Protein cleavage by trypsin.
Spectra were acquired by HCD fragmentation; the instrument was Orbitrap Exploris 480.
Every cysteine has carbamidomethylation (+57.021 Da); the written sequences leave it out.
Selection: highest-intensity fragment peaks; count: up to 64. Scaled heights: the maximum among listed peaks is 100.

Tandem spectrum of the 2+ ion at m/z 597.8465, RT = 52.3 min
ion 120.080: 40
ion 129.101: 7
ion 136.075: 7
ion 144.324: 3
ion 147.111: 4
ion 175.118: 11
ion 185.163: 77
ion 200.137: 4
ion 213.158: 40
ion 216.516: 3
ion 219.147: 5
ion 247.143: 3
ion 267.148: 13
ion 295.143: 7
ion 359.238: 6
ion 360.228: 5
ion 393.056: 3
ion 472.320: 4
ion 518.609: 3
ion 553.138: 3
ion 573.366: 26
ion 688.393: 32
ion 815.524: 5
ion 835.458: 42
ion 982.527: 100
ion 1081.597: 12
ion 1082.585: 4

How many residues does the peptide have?
10 residues long.

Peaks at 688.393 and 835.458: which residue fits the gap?
A residue mass of 147.068, that of phenylalanine (F), matches the observed gap of 147.065.

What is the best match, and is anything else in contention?
IVFFDTLLAR [99%]

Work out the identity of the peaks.
175.118 y1; 359.238 y3; 472.320 y4; 573.366 y5; 688.393 y6; 835.458 y7; 982.527 y8; 1081.597 y9; 213.158 b2; 360.228 b3; 185.163 a2; 219.147 int(VF-CO); 247.143 int(VF); 267.148 int(FF-CO); 295.143 int(FF); 120.080 imm(F)

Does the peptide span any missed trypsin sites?
No missed sites.

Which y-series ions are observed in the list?
y1, y3, y4, y5, y6, y7, y8 and y9.